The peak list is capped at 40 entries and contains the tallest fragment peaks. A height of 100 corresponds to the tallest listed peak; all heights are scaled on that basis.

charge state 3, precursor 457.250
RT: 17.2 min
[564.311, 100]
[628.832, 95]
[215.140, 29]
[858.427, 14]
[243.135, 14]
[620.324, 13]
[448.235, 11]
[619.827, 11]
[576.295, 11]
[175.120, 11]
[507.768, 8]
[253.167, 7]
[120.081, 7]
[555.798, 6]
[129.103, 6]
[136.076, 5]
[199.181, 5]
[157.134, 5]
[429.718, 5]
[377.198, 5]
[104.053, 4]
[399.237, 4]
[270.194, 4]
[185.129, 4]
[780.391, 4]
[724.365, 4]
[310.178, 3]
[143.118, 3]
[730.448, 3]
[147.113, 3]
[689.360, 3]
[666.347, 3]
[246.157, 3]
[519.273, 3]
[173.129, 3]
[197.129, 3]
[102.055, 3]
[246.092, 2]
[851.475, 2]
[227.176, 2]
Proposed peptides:
1. IELRPGQGAAMAR, probability 99%
Mods: none | Share of listed intensity explained: 83% | Bond coverage: 10 of 12 | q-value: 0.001 | Neutral mass: 1368.728 Da
Identified fragments: 102.055 immonium E, 104.053 immonium M, 175.120 y1, 215.140 a2, 243.135 b2, 246.157 y2, 270.194 internal LR, 377.198 y3, 399.237 internal ELR, 429.718 y9(2+), 448.235 y4, 507.768 y10(2+), 519.273 y5, 555.798 y11-NH3(2+), 564.311 y11(2+), 576.295 y6, 619.827 y12-H2O(2+), 620.324 y12-NH3(2+), 628.832 y12(2+), 851.475 b8, 858.427 y9

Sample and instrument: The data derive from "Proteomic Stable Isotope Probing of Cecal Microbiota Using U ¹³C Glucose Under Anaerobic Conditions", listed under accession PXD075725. The sample: organism: mouse cecal microbiota; treatment: 100% U-13C glucose labelling; medium: deoxygenated M9 medium with 0.3 g/L sodium thioglycolate; setting: anaerobic incubation. Protease for the digest: trypsin. The spectra come from Orbitrap Fusion Lumos, and fragmentation was by HCD.